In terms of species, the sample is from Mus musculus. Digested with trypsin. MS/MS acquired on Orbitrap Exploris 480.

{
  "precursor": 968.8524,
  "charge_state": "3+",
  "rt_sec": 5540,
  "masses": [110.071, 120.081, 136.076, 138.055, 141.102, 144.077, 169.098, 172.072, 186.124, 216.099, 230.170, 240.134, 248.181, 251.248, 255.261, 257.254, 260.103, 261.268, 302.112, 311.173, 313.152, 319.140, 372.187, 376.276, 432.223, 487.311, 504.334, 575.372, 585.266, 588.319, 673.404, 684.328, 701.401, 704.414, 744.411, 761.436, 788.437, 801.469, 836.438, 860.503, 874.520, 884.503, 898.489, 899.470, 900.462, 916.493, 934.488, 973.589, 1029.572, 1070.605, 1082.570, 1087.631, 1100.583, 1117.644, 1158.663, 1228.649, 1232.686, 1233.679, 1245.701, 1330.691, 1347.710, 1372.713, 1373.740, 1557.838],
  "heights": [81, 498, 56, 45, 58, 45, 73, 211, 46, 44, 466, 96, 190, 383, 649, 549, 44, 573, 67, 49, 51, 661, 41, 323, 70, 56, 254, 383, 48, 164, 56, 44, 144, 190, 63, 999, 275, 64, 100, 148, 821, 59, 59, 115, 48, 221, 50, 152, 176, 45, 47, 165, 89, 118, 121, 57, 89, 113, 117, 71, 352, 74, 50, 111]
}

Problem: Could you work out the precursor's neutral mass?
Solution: By the relation M = (m/z − 1.00728) × 3, M is 2903.535 Da.

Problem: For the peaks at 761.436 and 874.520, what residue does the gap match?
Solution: Observed 113.084, residue mass 113.084, matched to leucine or isoleucine (L/I).

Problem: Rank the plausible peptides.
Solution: NGFIQSLK[TMT6plex]DDPSQSANVLGEAQK[TMT6plex] (99%)

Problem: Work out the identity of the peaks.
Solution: y5 = 761.436; y6 = 874.520; b3 = 319.140; imm F = 120.081; intact tag = 230.170; y3 = 575.372; b10 = 1347.710; y1 = 376.276; y2 = 504.334; b2 = 172.072; y4 = 704.414; y8 = 1087.631; int K[TMT6plex]DD = 588.319; y7 = 973.589; int LK[TMT6plex]DD = 701.401; y9 = 1158.663; y10 = 1245.701; b9 isotope = 1233.679; y13 = 1557.838; b9 = 1232.686; b10-NH3 = 1330.691; b4 = 432.223; b3-NH3 = 302.112; y5-NH3 = 744.411; y2-NH3 = 487.311; int SLK[TMT6plex]D = 673.404; int PSQ = 313.152; int PSQSAN = 585.266; b15-H2O++ = 900.462; a2 = 144.077; y8-NH3 = 1070.605; int QS = 216.099; int SANV = 372.187